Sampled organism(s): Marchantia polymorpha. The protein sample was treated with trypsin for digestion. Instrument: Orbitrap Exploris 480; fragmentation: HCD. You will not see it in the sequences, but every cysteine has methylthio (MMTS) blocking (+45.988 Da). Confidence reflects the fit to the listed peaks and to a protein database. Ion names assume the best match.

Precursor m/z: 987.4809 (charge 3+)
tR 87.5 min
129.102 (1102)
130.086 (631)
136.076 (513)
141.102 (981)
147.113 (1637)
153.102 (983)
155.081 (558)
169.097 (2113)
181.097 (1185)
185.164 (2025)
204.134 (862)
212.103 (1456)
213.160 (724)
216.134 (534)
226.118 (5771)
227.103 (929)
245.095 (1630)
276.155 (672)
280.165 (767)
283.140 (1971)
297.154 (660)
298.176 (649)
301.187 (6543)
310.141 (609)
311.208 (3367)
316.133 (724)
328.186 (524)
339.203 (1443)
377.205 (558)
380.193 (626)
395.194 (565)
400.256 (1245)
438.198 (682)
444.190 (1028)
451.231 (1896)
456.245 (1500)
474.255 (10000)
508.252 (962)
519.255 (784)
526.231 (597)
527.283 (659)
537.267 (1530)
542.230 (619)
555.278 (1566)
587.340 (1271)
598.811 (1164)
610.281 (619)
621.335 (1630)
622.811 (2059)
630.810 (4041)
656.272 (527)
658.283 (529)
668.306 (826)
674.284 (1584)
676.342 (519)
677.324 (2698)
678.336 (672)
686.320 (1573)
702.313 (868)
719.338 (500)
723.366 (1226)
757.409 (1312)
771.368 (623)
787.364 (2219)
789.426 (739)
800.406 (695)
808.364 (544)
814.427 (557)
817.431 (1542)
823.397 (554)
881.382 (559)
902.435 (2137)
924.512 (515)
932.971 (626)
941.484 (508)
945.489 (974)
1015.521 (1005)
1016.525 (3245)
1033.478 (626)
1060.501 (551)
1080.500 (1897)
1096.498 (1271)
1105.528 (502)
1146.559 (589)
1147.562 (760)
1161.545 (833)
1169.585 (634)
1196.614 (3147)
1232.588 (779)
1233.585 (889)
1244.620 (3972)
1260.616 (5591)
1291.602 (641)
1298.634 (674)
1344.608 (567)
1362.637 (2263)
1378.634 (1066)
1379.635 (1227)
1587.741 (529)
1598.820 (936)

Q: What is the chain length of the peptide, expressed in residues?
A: Residue count: 30.

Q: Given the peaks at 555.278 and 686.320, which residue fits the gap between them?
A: A residue mass of 131.040, that of methionine (M), matches the observed gap of 131.042.

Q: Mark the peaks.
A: 147.11 -> y(1) +K, 276.16 -> y(2) +E, 377.21 -> y(3) +T, 474.26 -> y(4) +P, 587.34 -> y(5) +I, 817.43 -> y(7) +TE, 945.49 -> y(8) +Q, 1016.53 -> y(9) +A, 1260.62 -> y(11) +PM(+15.99), 630.81 -> y(11)^2, 1598.82 -> y(15), 555.28 -> b(6), 686.32 -> b(7) +M, 1080.50 -> b(11), 1291.60 -> b(14) +PGG, 1362.64 -> b(15) +A, 1587.74 -> b(18) +PAG, 129.10 -> y(1)-H2O, 130.09 -> y(1)-NH3, 456.25 -> y(4)-H2O, 800.41 -> y(7)-NH3, 1196.61 -> y(11)-CH4SO, 598.81 -> y(11)-CH4SO^2, 1244.62 -> y(25)-NH3^2, 438.20 -> b(5)-H2O, 537.27 -> b(6)-H2O, 668.31 -> b(7)-H2O, 527.28 -> a(6), 212.10 -> internal-PGG, 226.12 -> internal-GAP, 280.17 -> internal-PTV-H2O, 283.14 -> internal-APGG, 297.15 -> internal-GAPA, 298.18 -> internal-PTV, 316.13 -> internal-PM(+15.99)A, 339.20 -> internal-PAGI, 380.19 -> internal-PAPGG, 395.19 -> internal-PEPA, 444.19 -> internal-PM(+15.99)AQ, 451.23 -> internal-PAPGGA, 674.28 -> internal-PM(+15.99)AQTE

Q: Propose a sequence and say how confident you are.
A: EGAPTVMPEPAPGGAPAGIPM(+15.99)AQTEIPTEK (very high)

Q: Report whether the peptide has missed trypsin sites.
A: Zero missed sites.